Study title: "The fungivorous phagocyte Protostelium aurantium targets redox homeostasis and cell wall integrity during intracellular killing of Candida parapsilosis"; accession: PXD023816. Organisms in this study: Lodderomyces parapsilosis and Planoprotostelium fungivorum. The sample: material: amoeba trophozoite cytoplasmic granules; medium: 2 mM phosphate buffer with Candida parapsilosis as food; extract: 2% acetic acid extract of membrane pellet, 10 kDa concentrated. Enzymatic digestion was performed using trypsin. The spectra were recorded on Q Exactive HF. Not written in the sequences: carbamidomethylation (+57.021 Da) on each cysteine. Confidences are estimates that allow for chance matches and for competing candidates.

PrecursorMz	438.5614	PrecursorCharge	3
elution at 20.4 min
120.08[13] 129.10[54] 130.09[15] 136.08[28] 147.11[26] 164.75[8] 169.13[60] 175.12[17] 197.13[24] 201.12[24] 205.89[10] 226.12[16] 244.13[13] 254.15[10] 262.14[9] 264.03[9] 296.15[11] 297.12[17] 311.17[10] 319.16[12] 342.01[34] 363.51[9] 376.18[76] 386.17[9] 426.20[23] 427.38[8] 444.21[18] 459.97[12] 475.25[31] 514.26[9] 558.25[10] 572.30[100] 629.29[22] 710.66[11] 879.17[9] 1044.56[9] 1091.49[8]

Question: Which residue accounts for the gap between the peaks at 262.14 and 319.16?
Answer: Measured gap 57.02 versus residue mass 57.02: a match to glycine (G).

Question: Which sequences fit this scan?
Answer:
#1 DKEGQAIPVGGDK (very strong)

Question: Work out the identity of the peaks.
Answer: {"129.10": "y1-H2O", "130.09": "y1-NH3", "147.11": "y1", "169.13": "internal PV-CO", "197.13": "internal PV", "226.12": "b2-H2O", "244.13": "b2", "254.15": "internal PVG", "262.14": "y2", "311.17": "internal PVGG", "319.16": "y3", "376.18": "y4", "386.17": "internal EGQA", "426.20": "internal PVGGD", "475.25": "y5", "558.25": "b5", "572.30": "y6", "629.29": "b6"}

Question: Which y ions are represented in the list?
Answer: y1, y2, y3, y4, y5 and y6.

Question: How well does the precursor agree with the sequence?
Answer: The computed m/z is 438.5614; the error is therefore +0.1 ppm.

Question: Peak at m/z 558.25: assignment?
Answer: Ion: b5. m/z: 558.25. Corresponds to the first 5 residues (DKEGQ), charge 1+.

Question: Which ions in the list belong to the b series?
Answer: b2, b5 and b6.